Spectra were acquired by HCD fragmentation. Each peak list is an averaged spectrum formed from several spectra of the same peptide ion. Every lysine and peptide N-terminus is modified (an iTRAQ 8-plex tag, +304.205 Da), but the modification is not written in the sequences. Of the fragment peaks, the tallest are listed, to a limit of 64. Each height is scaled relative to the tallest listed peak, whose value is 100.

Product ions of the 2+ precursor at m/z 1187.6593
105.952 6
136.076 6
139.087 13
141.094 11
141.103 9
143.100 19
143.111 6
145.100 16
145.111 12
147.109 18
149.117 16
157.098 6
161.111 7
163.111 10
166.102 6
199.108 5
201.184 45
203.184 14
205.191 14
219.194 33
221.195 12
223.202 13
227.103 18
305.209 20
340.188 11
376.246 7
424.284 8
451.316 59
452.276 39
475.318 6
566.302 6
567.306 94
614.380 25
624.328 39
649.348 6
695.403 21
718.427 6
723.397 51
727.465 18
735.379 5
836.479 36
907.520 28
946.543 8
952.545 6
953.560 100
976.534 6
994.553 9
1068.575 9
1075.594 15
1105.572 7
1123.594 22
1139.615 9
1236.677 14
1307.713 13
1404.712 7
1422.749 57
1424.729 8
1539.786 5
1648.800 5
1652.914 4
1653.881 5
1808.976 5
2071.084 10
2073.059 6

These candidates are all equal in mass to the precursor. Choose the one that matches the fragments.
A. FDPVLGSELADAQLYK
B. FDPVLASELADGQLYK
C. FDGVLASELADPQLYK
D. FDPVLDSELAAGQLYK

FDGVLASELADPQLYK, labeled C. Per candidate, the matched b and y ions number 5 for A, 5 for B, 14 for C and 5 for D.

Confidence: 99%
Ions assigned: 451.316 -> y1+ +K, 614.380 -> y2+ +Y, 727.465 -> y3+ +L, 452.276 -> b1+ +F, 567.306 -> b2+ +D, 624.328 -> b3+ +G, 723.397 -> b4+ +V, 836.479 -> b5+ +L, 907.520 -> b6+ +A, 994.553 -> b7+ +S, 1123.594 -> b8+ +E, 1236.677 -> b9+ +L, 1307.713 -> b10+ +A, 1422.749 -> b11+ +D, 976.534 -> b7-H2O+, 1105.572 -> b8-H2O+, 1404.712 -> b11-H2O+, 424.284 -> a1+, 695.403 -> a4+, 157.098 -> int. GV, 136.076 -> immonium Y, 305.209 -> intact tag